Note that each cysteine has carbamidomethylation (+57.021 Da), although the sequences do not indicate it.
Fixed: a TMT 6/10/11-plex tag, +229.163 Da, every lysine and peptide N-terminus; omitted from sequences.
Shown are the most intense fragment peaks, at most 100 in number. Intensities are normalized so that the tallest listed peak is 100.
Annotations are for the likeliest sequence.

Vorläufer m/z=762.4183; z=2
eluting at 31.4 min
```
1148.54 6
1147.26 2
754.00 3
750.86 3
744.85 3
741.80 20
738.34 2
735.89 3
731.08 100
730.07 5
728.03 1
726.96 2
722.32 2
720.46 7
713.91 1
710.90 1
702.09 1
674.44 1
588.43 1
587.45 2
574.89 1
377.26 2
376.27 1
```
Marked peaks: 376.27 (y1), 587.45 (y4), 377.26 (b1), 1148.54 (b9)
Best match: M(+15.99)PFQTSPGGK (90%)
Modified residues: oxidation on M1; Matched intensity: 6%; Bond coverage: 3 of 9; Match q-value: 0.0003; Source protein: Methyl-CpG-binding protein 2 (MECP2, P51608); Position in protein: 224-233; Species: Homo sapiens

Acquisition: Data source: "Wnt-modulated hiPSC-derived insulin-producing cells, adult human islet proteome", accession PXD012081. The sample under study is from Homo sapiens. Experimental condition: run type: fraction series; material: hiPSC-derived pancreatic endocrine cells and adult pancreatic islets (mixed in TMT pool); extract: basic pH reversed-phase peptide fraction. The peptides result from digestion with trypsin. Fragmentation was carried out by CID, with Orbitrap Fusion as the instrument. MS2 resolution: low (0.5 m/z tolerance).